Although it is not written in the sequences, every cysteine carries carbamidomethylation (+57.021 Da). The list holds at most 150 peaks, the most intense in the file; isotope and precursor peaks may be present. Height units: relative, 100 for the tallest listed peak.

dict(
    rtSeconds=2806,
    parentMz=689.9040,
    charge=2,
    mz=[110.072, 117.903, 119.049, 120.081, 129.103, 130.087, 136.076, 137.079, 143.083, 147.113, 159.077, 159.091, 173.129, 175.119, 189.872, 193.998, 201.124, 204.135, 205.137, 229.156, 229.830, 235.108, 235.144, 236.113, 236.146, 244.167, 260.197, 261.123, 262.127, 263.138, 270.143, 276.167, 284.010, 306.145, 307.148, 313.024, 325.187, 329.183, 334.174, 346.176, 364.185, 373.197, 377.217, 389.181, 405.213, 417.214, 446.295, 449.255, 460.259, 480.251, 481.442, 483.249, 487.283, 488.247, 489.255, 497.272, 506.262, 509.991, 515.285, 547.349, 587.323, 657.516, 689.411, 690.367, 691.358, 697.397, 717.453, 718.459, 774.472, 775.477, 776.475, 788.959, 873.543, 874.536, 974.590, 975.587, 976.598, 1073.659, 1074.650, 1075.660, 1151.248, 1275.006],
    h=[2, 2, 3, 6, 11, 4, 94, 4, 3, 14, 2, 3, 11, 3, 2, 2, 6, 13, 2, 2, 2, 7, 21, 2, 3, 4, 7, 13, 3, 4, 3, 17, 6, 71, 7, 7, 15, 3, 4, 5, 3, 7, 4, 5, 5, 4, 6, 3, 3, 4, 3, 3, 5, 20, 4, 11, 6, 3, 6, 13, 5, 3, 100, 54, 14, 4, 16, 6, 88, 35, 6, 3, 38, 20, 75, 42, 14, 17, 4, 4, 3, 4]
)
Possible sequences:
#1 AAYVTVGGITSVIK [0.99]
Molecular formula: C63H107N15O19; Organism: Homo sapiens
Fragment ions: y1 147.11 | y2 260.20 | y4 446.30 | y5 547.35 | y7 717.45 | y8 774.47 | y9 873.54 | y10 974.59 | y11 1073.66 | b2 143.08 | b3 306.15 | b4 405.21 | b5 506.26 | y1-H2O 129.10 | y1-NH3 130.09 | b5-H2O 488.25 | b6-H2O 587.32 | a4 377.22 | VT-CO internal 173.13 | VT internal 201.12 | AY internal 235.11 | YV-CO internal 235.14 | YV internal 263.14 | GGIT internal 329.18 | AYV internal 334.17 | YVT-H2O internal 346.18 | YVT internal 364.19 | Imm-Y 136.08 | Imm-Y iso1 137.08 | AY internal iso1 236.11 | YV-CO internal iso1 236.15 | b3 iso1 307.15 | b5-H2O iso1 489.26 | y7 iso1 718.46 | y8 iso1 775.48 | y8 iso2 776.48 | y10 iso1 975.59 | y10 iso2 976.60

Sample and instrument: Sample from Homo sapiens. Fragmentation method: HCD.